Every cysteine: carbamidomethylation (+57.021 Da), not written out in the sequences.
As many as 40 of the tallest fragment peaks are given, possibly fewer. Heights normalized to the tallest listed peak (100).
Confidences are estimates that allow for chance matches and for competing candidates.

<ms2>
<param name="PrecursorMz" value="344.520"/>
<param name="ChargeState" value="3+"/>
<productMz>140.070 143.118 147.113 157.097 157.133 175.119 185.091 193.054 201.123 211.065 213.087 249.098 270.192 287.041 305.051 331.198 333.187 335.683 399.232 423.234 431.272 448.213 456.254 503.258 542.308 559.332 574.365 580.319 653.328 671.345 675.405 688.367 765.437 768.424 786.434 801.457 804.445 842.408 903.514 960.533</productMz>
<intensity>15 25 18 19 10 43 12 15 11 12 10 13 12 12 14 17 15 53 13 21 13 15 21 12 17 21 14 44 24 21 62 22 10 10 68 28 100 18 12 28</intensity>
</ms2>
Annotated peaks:
- 175.119: y1
- 431.272: y3
- 559.332: y4
- 688.367: y5
- 801.457: y6
- 542.308: y4-NH3
- 671.345: y5-NH3
- 335.683: y5-H2O^2+
- 213.087: b2-H2O
Peptide matches:
#1 ETLEQQKR - 0.99
Theoretical neutral mass: 1030.5407 Da; Share of listed intensity explained: 25%; Bonds covered: 5 of 7; Taxon: Homo sapiens; Order not fixed by the main ion series: E1-T2, Q6-K7

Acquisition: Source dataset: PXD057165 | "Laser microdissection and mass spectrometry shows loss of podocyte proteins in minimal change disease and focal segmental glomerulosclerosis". Organism of origin: Homo sapiens. The digest was prepared with trypsin. Instrument of acquisition: Q Exactive.